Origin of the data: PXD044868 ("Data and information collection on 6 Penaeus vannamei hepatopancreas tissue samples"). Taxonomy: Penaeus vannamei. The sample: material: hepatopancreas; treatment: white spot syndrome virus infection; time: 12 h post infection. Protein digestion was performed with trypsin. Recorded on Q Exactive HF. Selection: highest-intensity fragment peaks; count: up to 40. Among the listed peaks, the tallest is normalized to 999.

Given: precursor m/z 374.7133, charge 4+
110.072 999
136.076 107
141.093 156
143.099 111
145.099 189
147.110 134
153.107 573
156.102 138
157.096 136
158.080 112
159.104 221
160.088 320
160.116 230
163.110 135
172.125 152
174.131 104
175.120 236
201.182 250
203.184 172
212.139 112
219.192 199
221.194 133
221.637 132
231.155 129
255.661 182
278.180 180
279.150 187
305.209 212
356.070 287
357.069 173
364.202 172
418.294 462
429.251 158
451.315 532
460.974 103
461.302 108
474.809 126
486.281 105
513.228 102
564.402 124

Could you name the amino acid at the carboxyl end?
That is lysine (K).

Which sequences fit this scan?
1. (itraq8)-HDIGFGGGK(itraq8) (highly likely)

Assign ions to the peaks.
451.315 (y1+), 221.637 (b1++), 279.150 (b2++), 364.202 (b4++), 110.072 (imm. H)

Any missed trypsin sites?
It has none.

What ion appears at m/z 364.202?
At m/z 364.202 the ion is b4++, which denotes the first 4 residues (HDIG), charge 2+.

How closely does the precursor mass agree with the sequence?
By calculation the m/z is 374.7174, which means an error of -10.9 ppm.